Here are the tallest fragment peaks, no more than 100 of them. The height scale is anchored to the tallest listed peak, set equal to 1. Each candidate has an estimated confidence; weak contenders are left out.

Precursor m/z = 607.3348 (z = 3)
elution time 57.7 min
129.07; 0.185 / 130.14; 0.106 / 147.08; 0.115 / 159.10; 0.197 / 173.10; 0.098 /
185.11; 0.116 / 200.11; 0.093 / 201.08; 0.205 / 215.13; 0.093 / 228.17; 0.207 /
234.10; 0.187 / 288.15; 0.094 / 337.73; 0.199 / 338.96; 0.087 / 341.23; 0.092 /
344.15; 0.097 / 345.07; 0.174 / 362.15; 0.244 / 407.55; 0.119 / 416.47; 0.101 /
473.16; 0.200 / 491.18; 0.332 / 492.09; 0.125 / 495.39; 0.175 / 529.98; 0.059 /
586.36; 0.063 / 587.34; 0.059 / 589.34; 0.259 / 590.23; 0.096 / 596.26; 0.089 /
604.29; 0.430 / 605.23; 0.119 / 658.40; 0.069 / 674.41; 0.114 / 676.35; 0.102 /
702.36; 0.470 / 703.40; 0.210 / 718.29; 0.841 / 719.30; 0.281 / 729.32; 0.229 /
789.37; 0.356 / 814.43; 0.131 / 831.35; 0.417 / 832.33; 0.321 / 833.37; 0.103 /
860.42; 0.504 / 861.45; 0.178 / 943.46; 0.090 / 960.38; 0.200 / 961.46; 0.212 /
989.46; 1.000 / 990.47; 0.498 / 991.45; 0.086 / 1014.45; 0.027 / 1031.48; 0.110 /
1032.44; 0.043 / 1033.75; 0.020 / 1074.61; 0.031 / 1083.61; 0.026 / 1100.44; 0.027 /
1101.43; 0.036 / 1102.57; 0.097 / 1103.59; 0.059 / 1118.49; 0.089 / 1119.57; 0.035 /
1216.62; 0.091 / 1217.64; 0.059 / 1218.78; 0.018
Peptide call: ALRTFLSAELNLEQSK
Reliability: 0.99
Modifications: none; Molecular formula: C80H134N22O26; Intensity explained: 73%; Organism: Mus musculus; Observed mass: 1818.983 Da
Peak identities: 989.46 -> b9; 718.29 -> y6; 860.42 -> b8; 990.47 -> b9 iso1; 702.36 -> b6; 604.29 -> y5; 831.35 -> y7; 789.37 -> b7; 491.18 -> y4; 719.30 -> y6 iso1; 589.34 -> b5; 362.15 -> y3; 703.40 -> b6 iso1; 960.38 -> y8; 473.16 -> y4-H2O; 234.10 -> y2; 129.07 -> y1-H2O; 861.45 -> b8 iso1; 495.39 -> b9(2+); 345.07 -> y3-NH3; 492.09 -> y4 iso1; 605.23 -> y5 iso1; 185.11 -> b2; 147.08 -> y1; 674.41 -> a6; 1031.48 -> y9; 1102.57 -> b10; 344.15 -> y3-H2O; 590.23 -> b5 iso1; 341.23 -> b3; 1216.62 -> b11; 1118.49 -> y10; 586.36 -> y5-H2O; 1103.59 -> b10 iso1; 1217.64 -> b11 iso1; 1032.44 -> y9 iso1; 1101.43 -> y10-NH3; 1119.57 -> y10 iso1; 1100.44 -> y10-H2O; 1014.45 -> y9-NH3

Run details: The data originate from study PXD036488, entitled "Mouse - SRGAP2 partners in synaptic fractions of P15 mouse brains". The sample was sourced from Mus musculus. Protein cleavage by trypsin. The instrument in this experiment was Orbitrap Fusion; ions were fragmented by HCD. Fragments were measured at unit resolution, so match them within 0.5 m/z.